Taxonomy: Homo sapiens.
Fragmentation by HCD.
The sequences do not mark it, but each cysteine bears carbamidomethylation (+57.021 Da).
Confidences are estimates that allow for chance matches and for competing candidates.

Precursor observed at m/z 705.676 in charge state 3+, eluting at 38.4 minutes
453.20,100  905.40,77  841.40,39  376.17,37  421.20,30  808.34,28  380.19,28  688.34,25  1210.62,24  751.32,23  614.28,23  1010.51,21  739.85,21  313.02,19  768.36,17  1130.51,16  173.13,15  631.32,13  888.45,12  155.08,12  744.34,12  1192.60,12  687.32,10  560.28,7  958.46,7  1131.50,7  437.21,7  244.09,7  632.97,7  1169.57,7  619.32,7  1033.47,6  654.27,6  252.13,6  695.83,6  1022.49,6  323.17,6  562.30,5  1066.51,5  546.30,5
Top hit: SLPGPQGPPGPPGAPGPSGMM(ox)GR
Estimated confidence: tentative
Alternatives: SLPGPQGPPGPPGAPGPSGM(ox)MGR, tentative
Protein: Complement C1q tumor necrosis factor-related protein 2 (C1QTNF2, Q9BXJ5)
Protein positions: 37-59
Organism: Homo sapiens
Neutral mass: 2114.006 Da
Fragment assignments (first sequence): 654.27: y6; 751.32: y7; 376.17: y7(2+); 808.34: y8; 905.40: y9; 453.20: y9(2+); 1033.47: y11; 1130.51: y12; 614.28: y13(2+); 739.85: y16(2+); 768.36: y17(2+); 888.45: b10; 1210.62: b14; 687.32: y7-CH4SO; 744.34: y8-CH4SO; 841.40: y9-CH4SO; 421.20: y9-CH4SO(2+); 1066.51: y12-CH4SO; 562.30: b6-H2O; 619.32: b7-H2O; 1192.60: b14-H2O; 173.13: a2; 155.08: int PG; 252.13: int PGP; 323.17: int PPGA; 380.19: int PGPQ; 437.21: int PGPQG